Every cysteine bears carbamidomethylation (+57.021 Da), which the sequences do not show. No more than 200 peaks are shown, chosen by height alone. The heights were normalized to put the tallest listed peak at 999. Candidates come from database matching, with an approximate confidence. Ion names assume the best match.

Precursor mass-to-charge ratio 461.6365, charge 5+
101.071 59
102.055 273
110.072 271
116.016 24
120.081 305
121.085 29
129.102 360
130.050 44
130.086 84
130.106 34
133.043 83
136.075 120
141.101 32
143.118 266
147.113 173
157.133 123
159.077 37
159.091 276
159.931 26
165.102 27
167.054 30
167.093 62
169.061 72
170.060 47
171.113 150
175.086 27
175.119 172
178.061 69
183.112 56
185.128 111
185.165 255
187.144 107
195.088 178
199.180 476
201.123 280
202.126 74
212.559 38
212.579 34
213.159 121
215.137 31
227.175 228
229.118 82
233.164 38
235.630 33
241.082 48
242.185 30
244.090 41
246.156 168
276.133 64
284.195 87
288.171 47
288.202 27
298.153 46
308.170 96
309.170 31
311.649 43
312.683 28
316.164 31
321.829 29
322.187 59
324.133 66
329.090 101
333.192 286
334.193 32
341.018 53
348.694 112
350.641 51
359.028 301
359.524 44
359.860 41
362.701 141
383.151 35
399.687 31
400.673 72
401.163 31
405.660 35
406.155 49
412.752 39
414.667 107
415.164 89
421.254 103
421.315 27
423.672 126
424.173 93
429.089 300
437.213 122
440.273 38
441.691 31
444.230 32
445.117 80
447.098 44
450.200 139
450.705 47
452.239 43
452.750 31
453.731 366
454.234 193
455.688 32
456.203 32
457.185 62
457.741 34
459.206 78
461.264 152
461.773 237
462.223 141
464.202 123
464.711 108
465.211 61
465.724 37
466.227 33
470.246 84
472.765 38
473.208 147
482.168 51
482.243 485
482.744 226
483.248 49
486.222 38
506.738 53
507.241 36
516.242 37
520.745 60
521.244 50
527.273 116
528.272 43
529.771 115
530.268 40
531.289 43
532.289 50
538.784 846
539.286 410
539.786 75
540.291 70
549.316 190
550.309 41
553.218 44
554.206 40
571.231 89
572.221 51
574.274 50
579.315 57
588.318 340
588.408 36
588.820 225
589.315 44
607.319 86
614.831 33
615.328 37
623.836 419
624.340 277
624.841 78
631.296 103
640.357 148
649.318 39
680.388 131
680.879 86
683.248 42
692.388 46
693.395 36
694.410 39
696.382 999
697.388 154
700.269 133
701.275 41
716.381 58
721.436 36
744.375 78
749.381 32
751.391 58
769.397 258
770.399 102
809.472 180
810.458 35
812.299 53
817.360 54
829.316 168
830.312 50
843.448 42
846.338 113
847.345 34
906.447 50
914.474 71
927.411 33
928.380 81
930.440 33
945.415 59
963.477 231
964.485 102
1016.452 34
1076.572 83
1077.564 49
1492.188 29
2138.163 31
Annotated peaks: 147.113 y1 | 333.192 y2 | 470.246 y3 | 235.630 y3²⁺ | 527.273 y4 | 640.357 y5 | 769.397 y6 | 906.447 y7 | 453.731 y7²⁺ | 963.477 y8 | 482.243 y8²⁺ | 321.829 y8³⁺ | 1076.572 y9 | 538.784 y9²⁺ | 359.524 y9³⁺ | 588.318 y10²⁺ | 623.836 y11²⁺ | 846.338 b7 | 423.672 b7²⁺ | 945.415 b8 | 473.208 b8²⁺ | 129.102 y1-H2O | 130.086 y1-NH3 | 316.164 y2-NH3 | 452.239 y3-H2O | 751.391 y6-H2O | 579.315 y10-H2O²⁺ | 614.831 y11-H2O²⁺ | 615.328 y11-NH3²⁺ | 169.061 b2-NH3 | 329.090 b3-NH3 | 456.203 b4-H2O | 457.185 b4-NH3 | 571.231 b5-NH3 | 700.269 b6-NH3 | 350.641 b6-NH3²⁺ | 829.316 b7-NH3 | 414.667 b7-H2O²⁺ | 928.380 b8-NH3 | 464.202 b8-H2O²⁺ | 520.745 b9-H2O²⁺ | 101.071 a1 | 143.118 int AV-CO | 157.133 int LA-CO | 167.093 int GH-CO | 171.113 int AV | 185.128 int LA | 185.165 int VL-CO | 195.088 int GH | 201.123 int EV-CO | 213.159 int VL | 229.118 int EV | 244.090 int NE | 284.195 int VLA | 308.170 int LGH | 437.213 int LGHE | 102.055 imm(E) | 110.072 imm(H) | 133.043 imm(C(cam)) | 159.091 imm(W) | 130.106 y1-H2O 13C | 202.126 int EV-CO 13C | 334.193 y2 13C | 359.860 y9³⁺ 13C | 424.173 b7²⁺ 13C | 454.234 y7²⁺ 13C | 482.744 y8²⁺ 13C | 483.248 y8²⁺ 13C2 | 521.244 b9-H2O²⁺ 13C | 528.272 y4 13C | 539.286 y9²⁺ 13C | 539.786 y9²⁺ 13C2 | 540.291 y9²⁺ 13C3 | 588.820 y10²⁺ 13C | 624.340 y11²⁺ 13C | 624.841 y11²⁺ 13C2 | 701.275 b6-NH3 13C | 770.399 y6 13C | 847.345 b7 13C | 964.485 y8 13C
Match: QGCKNEEVLAVLGHELGHWK (0.99)
Modified residues: only the fixed ones | Chemical formula: C101H158N30O30S | Calculated monoisotopic mass: 2303.1481 Da | Precursor mass error: -0.9 ppm | Matched intensity: 56% | Backbone bonds with an ion: 13 of 19 | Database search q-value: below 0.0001 | Organism: Mus musculus

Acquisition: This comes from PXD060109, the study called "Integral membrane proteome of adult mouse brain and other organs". The material is from Mus musculus. The protein sample was treated with trypsin for digestion.